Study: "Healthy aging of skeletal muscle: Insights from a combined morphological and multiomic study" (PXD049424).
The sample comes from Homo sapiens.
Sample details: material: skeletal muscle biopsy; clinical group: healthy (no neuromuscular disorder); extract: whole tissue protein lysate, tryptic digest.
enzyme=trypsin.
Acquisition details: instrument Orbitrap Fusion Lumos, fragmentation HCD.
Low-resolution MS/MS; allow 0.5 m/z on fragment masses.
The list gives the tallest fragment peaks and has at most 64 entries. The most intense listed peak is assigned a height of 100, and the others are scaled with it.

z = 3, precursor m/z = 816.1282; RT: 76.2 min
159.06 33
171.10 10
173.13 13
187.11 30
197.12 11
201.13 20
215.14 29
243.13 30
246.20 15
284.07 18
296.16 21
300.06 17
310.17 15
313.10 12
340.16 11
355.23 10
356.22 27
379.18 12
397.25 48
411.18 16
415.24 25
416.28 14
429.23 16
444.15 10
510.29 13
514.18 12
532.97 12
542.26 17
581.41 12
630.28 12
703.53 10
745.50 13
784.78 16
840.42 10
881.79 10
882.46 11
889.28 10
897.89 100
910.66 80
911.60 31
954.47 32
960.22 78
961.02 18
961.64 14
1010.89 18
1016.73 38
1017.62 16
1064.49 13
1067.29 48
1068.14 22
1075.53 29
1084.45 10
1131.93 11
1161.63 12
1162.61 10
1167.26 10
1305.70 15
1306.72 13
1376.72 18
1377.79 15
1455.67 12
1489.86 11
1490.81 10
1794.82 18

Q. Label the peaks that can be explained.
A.
y(2) +VK	246.20
y(12)	1305.70
y(13) +A	1376.72
y(14) +L	1489.86
y(17)²⁺ +SSV	882.46
y(18)²⁺ +G	910.66
y(19)²⁺ +V	960.22
y(20)²⁺ +L	1016.73
y(21)²⁺ +T	1067.29
y(23)²⁺ +SI	1167.26
b(2) +LS	201.13
b(4) +IT	415.24
b(3)-H2O	296.16
b(4)-H2O	397.25
b(5)-H2O	510.29
b(9)-H2O	840.42
a(2) or y(3)²⁺	173.13
y(7) or y(14)²⁺	745.50
y(12) M+1	1306.72
y(13) M+1	1377.79
y(14) M+1	1490.81

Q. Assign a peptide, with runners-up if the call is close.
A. LSITLVGSSVLASEDKTLESAVVK (0.99)

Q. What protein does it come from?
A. Protein prune homolog 2 (PRUNE2, Q8WUY3), residues 103 to 126.

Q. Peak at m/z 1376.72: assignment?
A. m/z 1376.72 corresponds to y(13), i.e. the last 13 residues (ASEDKTLESAVVK), charge 1+.

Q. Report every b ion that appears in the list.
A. b2 and b4.

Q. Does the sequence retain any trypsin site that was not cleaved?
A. Missed cleavage count: 1; located after K16.